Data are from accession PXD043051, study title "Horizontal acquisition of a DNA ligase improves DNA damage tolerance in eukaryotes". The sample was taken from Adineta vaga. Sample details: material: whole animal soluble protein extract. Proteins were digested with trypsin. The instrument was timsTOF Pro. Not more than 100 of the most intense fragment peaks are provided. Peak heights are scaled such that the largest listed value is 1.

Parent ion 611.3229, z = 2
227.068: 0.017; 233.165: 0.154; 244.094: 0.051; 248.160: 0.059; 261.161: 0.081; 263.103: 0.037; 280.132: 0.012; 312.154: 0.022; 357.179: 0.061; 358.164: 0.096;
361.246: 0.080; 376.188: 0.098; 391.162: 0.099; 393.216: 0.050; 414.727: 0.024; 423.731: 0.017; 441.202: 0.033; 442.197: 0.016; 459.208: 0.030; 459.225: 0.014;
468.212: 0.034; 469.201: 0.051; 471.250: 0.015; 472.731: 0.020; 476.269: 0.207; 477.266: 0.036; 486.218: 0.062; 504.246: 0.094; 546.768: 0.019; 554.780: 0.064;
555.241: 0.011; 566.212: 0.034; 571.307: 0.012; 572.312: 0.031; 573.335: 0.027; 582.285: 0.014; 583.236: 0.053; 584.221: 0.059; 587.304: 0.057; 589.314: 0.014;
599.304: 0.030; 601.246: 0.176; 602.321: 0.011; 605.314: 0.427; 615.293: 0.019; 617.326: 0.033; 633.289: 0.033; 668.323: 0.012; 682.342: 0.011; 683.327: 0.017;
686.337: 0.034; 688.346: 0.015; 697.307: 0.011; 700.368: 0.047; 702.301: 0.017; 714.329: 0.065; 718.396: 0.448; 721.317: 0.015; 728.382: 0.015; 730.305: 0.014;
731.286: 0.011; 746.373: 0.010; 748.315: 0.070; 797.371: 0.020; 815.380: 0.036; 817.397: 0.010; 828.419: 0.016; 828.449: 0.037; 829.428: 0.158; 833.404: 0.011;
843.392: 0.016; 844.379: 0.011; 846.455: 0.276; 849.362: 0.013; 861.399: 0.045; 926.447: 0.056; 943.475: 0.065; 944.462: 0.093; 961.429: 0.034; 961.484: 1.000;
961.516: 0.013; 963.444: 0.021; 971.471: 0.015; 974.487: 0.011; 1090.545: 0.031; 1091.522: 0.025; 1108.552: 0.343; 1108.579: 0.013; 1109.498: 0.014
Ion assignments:
ion	m/z
y2+ +TK	248.160
y3+ +I	361.246
y6+ +VEE	718.396
y7+ +Q	846.455
y7++	423.731
y8+ +D	961.484
y9+ +F	1108.552
y9++	554.780
b2+ +IF	261.161
b3+ +D	376.188
b4+ +Q	504.246
b7+ +VEE	861.399
b8+ +I	974.487
y7-H2O+	828.449
y7-NH3+	829.428
y7-H2O++	414.727
y8-H2O+	943.475
y8-NH3+	944.462
y8-NH3++	472.731
y9-H2O+	1090.545
y9-NH3+	1091.522
b7-H2O+	843.392
b7-NH3+	844.379
a2+	233.165
a7+	833.404
precursor-H2O++	602.321
int. DQ	244.094
int. FD	263.103
int. QVE	357.179
int. VEE	358.164
int. FDQ	391.162
int. QVEE	486.218
Peptide call: IFDQVEEITK (secure)
Calculated mass: 1220.6289 Da; Intensity explained: 62%; Bonds covered: 6 of 9; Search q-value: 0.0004; Observed mass: 1220.631 Da